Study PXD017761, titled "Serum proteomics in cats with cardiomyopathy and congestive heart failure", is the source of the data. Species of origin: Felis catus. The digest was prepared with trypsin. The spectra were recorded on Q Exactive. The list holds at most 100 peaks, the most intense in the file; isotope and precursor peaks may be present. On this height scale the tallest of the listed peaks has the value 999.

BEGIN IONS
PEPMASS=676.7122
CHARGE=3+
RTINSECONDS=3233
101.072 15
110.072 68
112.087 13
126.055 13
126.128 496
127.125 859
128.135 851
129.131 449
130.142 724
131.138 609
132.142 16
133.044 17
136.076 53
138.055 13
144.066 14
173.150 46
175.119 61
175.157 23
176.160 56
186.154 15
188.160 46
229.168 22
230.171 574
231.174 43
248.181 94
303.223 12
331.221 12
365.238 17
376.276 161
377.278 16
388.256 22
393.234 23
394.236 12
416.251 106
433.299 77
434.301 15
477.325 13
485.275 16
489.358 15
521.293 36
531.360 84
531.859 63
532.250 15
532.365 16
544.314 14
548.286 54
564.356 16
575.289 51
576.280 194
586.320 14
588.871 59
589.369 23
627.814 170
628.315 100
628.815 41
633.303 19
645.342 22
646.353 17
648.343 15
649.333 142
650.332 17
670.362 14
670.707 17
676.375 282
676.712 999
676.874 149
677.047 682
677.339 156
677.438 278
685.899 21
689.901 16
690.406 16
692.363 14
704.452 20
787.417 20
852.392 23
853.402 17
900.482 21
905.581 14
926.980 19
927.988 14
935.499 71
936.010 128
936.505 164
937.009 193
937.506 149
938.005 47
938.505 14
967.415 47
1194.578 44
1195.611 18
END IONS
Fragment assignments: 376.28 is y1; 489.36 is y2; 704.45 is y4; 531.36 is y5++; 588.87 is y6++; 689.90 is y8++; 393.23 is b1; 521.29 is b2; 852.39 is b5; 967.42 is b6; 633.30 is b3-NH3; 365.24 is a1; 670.71 is precursor-H2O+++; 676.71 is precursor+++; 101.07 is imm Q; 136.08 is imm Y; 230.17 is intact tag; 126.13 is reporter; 127.13 is reporter; 128.14 is reporter; 129.13 is reporter; 130.14 is reporter; 131.14 is reporter; 132.14 is reporter iso1; 231.17 is intact tag iso1; 377.28 is y1 iso1; 394.24 is b1 iso1; 531.86 is y5++ iso1; 532.37 is y5++ iso2; 589.37 is y6++ iso1; 677.05 is precursor+++ iso1; 690.41 is y8++ iso1; 853.40 is b5 iso1
Top candidate: [+229.1629]-YQESDDK[+229.1629]SQIK[+229.1629]
ID confidence: 99%
Mods: a TMT 6/10/11-plex tag on the N-terminus, a TMT 6/10/11-plex tag on K7 and a TMT 6/10/11-plex tag on K11
Calculated mass: 2027.1144 Da
Mass error: +0.2 ppm
Matched intensity: 67%
From protein: Vitellogenin domain-containing protein (APOB, A0ABI7X5H2)
Taxon: Felis catus
Precursor neutral mass: 2027.115 Da